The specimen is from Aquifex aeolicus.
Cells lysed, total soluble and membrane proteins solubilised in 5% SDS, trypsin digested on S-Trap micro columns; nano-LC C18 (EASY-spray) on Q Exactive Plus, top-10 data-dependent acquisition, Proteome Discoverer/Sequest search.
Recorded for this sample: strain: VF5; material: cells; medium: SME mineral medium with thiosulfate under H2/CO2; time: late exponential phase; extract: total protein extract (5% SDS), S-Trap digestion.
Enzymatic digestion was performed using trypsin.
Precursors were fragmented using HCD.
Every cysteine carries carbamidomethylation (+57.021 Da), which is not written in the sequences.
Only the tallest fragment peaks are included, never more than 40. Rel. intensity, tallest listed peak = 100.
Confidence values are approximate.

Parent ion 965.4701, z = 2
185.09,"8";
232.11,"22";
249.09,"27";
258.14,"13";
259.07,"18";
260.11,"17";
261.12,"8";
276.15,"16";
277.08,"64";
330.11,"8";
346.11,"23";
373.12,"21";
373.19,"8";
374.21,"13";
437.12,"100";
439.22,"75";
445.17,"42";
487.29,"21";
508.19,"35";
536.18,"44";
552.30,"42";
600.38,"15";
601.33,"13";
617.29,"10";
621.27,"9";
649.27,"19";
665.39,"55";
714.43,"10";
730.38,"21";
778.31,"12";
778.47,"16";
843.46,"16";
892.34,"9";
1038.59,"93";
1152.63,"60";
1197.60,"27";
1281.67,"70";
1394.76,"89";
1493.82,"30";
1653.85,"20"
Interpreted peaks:
276.15,y2 +EK
439.22,y3 +Y
552.30,y4 +I
665.39,y5 +L
778.47,y6 +I
1038.59,y8 +PY
1152.63,y9 +N
1281.67,y10 +E
1394.76,y11 +L
1493.82,y12 +V
1653.85,y13 +C
277.08,b2 +M[+15.9949]E
437.12,b3 +C
536.18,b4 +V
649.27,b5 +L
778.31,b6 +E
258.14,y2-H2O
259.07,b2-H2O
373.12,b3-CH4SO
249.09,a2
508.19,a4
621.27,a5
232.11,internal CV-CO
260.11,internal CV
261.12,internal PY
373.19,internal CVL
374.21,internal PYI
487.29,internal PYIL
600.38,internal PYILI
Leading candidate: M[+15.9949]ECVLENPYILIYEK (confidence 0.99)
Mods: oxidation on M1; Share of listed intensity explained: 85%; Bonds covered: 11 of 14; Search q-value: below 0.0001; Protein: Chaperonin GroEL (groEL, O67943); Residues: 211-225; Protein's organism: Aquifex aeolicus; Neutral mass: 1928.926 Da; Order not fixed by the main ion series: M1-E2, P8-Y9, E14-K15